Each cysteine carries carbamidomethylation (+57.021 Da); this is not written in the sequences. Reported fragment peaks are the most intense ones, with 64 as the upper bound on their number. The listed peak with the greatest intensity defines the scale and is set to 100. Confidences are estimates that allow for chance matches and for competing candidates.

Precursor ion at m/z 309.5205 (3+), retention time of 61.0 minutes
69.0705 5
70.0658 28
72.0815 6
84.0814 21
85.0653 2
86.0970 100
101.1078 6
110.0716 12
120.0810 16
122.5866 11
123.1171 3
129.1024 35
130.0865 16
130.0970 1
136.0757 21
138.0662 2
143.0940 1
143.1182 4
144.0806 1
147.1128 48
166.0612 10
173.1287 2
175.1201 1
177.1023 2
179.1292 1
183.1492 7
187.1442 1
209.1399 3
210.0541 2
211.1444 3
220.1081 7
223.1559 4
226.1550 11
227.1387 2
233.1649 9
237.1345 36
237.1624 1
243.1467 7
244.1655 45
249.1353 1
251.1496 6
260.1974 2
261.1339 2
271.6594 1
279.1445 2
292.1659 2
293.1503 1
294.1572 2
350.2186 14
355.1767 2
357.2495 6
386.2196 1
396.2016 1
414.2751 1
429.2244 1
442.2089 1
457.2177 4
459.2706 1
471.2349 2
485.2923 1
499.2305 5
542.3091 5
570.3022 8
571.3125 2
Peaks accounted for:
70.0658 immonium P
72.0815 immonium V
84.0814 immonium K-NH3
86.0970 immonium L/I
101.1078 immonium K
110.0716 immonium H
122.5866 y2++
129.1024 y1-H2O
130.0865 y1-NH3
136.0757 immonium Y
147.1128 y1
179.1292 y3++
183.1492 internal-IP-CO
209.1399 a2
211.1444 internal-IP
223.1559 internal-HL-CO
226.1550 y2-H2O
227.1387 y2-NH3
237.1345 b2
244.1655 y2
251.1496 internal-HL
350.2186 b3
357.2495 y3
414.2751 y4
471.2349 internal-HLYG
542.3091 a5
570.3022 b5
Possible sequences:
#1 VHLYGIPK [0.98]
Monoisotopic mass: 925.5385 Da | Mass error: +1.2 ppm | Cleavages seen: 6 of 7 | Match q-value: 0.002 | Protein match: Galectin (lec-4, Q9GNP5) | Location: 169-176 | Neutral mass: 925.540 Da

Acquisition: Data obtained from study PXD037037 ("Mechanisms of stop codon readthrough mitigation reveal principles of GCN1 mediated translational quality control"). Organisms in this study: Caenorhabditis elegans and Homo sapiens. Proteins were proteolysed with trypsin. Tandem mass spectra were obtained on Q Exactive HF by means of HCD fragmentation.